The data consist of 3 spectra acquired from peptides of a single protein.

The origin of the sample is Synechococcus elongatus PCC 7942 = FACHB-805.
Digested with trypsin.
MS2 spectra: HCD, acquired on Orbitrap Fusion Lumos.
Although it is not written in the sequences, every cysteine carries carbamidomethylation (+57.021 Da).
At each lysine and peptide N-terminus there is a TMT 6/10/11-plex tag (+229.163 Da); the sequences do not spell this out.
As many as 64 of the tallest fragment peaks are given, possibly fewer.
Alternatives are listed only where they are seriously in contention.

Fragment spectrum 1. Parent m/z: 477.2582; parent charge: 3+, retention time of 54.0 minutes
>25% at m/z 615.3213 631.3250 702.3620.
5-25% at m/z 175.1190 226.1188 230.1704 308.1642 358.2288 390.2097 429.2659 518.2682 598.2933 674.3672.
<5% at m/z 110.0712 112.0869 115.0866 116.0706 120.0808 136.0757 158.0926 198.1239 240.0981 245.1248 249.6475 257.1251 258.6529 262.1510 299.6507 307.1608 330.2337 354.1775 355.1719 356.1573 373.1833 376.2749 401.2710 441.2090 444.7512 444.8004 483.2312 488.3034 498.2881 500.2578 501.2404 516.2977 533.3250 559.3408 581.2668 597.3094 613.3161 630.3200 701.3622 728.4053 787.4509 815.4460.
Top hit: QASDAIPQQSR
Posterior probability: 99%
Peak assignments:
ion	m/z
Imm-R-17	112.0869
y1-17	158.0926
y1	175.1190
internal PQ-28	198.1239
internal PQ	226.1188
intact tag	230.1704
y2-17	245.1248
internal QQ	257.1251
y2	262.1510
y5-17(2+)	299.6507
y5(2+)	308.1642
a1	330.2337
internal PQQ	354.1775
b1	358.2288
y3-17	373.1833
y3	390.2097
a2	401.2710
b2	429.2659
internal PQQS	441.2090
a3	488.3034
b3-18	498.2881
y4-18	500.2578
b3	516.2977
y4	518.2682
y5-18	597.3094
y5-17	598.2933
b4-18	613.3161
y5	615.3213
b4	631.3250
a5	674.3672
b5	702.3620
y6	728.4053
a6	787.4509
b6	815.4460

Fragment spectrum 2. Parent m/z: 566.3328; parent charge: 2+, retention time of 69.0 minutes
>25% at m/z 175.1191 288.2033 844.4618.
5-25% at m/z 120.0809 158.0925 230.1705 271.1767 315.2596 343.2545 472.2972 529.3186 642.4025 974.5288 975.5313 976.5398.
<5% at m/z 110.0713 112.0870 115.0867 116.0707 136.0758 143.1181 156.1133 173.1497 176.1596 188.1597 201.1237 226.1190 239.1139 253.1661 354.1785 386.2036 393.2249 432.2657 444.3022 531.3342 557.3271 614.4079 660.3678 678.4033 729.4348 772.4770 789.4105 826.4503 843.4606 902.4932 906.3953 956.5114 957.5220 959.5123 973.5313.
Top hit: LEGISDIR
Posterior probability: 99%
Peak assignments:
ion	m/z
Imm-R-17	112.0870
y1-17	158.0925
y1	175.1191
internal IS	201.1237
intact tag	230.1705
y2-17	271.1767
y2	288.2033
a1	315.2596
b1	343.2545
y3-17	386.2036
a2	444.3022
b2	472.2972
b3	529.3186
precursor-18(2+)	557.3271
a4	614.4079
b4	642.4025
y6	660.3678
b5	729.4348
y7	789.4105
b6-18	826.4503
b6	844.4618

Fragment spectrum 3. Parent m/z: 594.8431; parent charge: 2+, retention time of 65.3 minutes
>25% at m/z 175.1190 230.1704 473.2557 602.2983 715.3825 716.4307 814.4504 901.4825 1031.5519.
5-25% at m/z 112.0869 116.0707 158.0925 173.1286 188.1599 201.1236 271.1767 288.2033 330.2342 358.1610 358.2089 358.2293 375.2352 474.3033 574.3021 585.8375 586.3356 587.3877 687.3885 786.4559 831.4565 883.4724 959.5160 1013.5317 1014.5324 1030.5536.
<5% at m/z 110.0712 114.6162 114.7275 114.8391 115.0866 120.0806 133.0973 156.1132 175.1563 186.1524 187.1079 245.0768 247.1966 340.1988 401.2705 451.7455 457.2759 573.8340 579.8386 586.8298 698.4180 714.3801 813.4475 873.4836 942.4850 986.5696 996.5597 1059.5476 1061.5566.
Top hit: QDELVSLR
Posterior probability: 99%
Peak assignments:
ion	m/z
Imm-R-17	112.0869
y1-17	158.0925
internal SL-28	173.1286
y1	175.1190
internal VS	187.1079
internal SL	201.1236
intact tag	230.1704
internal DE	245.0768
y2-17	271.1767
y2	288.2033
a1	330.2342
internal DEL	358.1610
y3-17	358.2089
b1	358.2293
y3	375.2352
y4-17	457.2759
b2	473.2557
y4	474.3033
a3	574.3021
precursor-18(2+)	585.8375
precursor-17(2+)	586.3356
precursor-17(2+) M+1	586.8298
y5	587.3877
b3	602.2983
a4	687.3885
y6-18	698.4180
b4	715.3825
y6	716.4307
a5	786.4559
y7-18	813.4475
b5	814.4504
y7	831.4565
a6	873.4836
b6-18	883.4724
b6	901.4825
b7-18	996.5597

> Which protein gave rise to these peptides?
DNA gyrase subunit A (gyrA, Q31RN3).

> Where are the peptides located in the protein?
LEGISDIR (289-296), QDELVSLR (776-783), QASDAIPQQSR (803-813).

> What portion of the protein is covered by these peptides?
They cover 3% of the protein, 27 of its 856 residues.